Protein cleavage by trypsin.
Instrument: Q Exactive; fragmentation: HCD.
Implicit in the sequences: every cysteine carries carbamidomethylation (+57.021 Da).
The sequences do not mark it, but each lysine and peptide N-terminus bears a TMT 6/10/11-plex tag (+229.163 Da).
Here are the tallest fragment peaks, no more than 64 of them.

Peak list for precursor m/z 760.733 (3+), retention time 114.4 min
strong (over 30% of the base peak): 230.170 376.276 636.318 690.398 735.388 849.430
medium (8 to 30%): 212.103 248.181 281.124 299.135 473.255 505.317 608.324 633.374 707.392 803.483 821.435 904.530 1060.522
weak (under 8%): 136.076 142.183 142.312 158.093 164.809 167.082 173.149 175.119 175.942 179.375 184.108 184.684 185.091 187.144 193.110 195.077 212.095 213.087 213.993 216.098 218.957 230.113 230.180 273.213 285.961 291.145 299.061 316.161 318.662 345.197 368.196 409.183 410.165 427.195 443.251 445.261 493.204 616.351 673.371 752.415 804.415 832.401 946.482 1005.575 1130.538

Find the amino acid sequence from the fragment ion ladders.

Precursor m/z 760.733, charge 3+, neutral mass 2279.177 Da.

y ions read from the C-terminal end; the starting point is water plus a proton (19.018):
y1 376.276: +357.258 = K(+229.16)
y2 505.317: +129.041 = E
y3 633.374: +128.057 = Q
y4 690.398: +57.024 = G
y5 803.483: +113.085 = L/I
y6 904.530: +101.047 = T
y7 1005.575: +101.045 = T
Whole peptide (MH+) minus the last y ion: 1274.61 = a gap of unknown composition

The b series is read from the N-terminus and starts from a proton (1.007):
b1 345.197: +344.190 = D with the terminal +229.16
b2 473.255: +128.058 = Q
b3 636.318: +163.063 = Y
b4 735.388: +99.070 = V
b5 849.430: +114.042 = N
b6 946.482: +97.052 = P
b7 1060.522: +114.040 = N

Between the cleavages of b 1060.522 and y 1005.575, by the precursor mass: 215.09 = perhaps N + T, or Q + S (order unknown)

What the steps support is DQYVNPN<215.09>TTLGQEK; they leave the rest open. Each L may be isoleucine.

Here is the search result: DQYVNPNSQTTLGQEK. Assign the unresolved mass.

SQ weighs 215.091, for the gap of 215.09.
Peptide mass: 2279.180 Da (calculated).

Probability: 99%
Annotation: b5 (849.43), y4 (690.40), b3 (636.32), b4 (735.39), whole tag (230.17), y1 (376.28), y2 (505.32), b2 (473.26), y5 (803.48), internal PNS (299.14), a3 (608.32), internal NP (212.10), y6 (904.53), y3 (633.37), a4 (707.39), a5 (821.44), internal PNS-H2O (281.12), b7 (1060.52), b1 (345.20), y3-NH3 (616.35), y4-NH3 (673.37), a2 (445.26), y7 (1005.58), b8-NH3 (1130.54), internal SQ (216.10), b5-NH3 (832.40), immonium Y (136.08), internal NP-CO (184.11), b6 (946.48), internal QT (230.11), internal PNSQ (427.20)